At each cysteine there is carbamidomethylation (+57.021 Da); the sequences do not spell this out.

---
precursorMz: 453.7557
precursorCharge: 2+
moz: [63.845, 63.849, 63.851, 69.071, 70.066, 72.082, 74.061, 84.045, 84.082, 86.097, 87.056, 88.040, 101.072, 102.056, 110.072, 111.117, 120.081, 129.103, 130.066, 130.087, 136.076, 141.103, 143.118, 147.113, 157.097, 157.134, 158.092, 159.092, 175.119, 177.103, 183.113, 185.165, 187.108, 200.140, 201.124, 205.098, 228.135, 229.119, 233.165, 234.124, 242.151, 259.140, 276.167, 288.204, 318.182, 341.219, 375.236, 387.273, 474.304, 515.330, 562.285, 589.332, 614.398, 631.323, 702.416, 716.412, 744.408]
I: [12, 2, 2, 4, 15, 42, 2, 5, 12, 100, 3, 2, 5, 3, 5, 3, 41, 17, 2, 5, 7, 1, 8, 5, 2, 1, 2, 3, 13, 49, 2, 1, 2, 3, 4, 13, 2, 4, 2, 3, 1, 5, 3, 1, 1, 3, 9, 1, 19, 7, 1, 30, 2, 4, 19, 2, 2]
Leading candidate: GFLDVVTR (confidence 99%)
Mods: none
Theoretical neutral mass: 905.4971 Da
Mass error: -0.2 ppm
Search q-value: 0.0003
Measured neutral mass: 905.497 Da
Residues the ladder does not order: G1-F2
Matched peaks: {"72.082": "imm. V", "74.061": "imm. T", "86.097": "imm. L/I", "88.040": "imm. D", "120.081": "imm. F", "158.092": "y1-NH3", "175.119": "y1", "177.103": "a2", "183.113": "VT-H2O internal", "201.124": "VT internal", "205.098": "b2", "229.119": "LD internal", "259.140": "y2-NH3", "276.167": "y2", "318.182": "b3", "375.236": "y3", "474.304": "y4", "589.332": "y5", "702.416": "y6"}

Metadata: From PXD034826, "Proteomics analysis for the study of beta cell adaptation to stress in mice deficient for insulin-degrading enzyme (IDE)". The sample was taken from Mus musculus. The sample: strain: NOD; material: pancreatic islets. The peptides result from digestion with trypsin. Which instrument? timsTOF. The peak lists were processed by MaxQuant, which moves fragments of known charge to their 1+ m/z.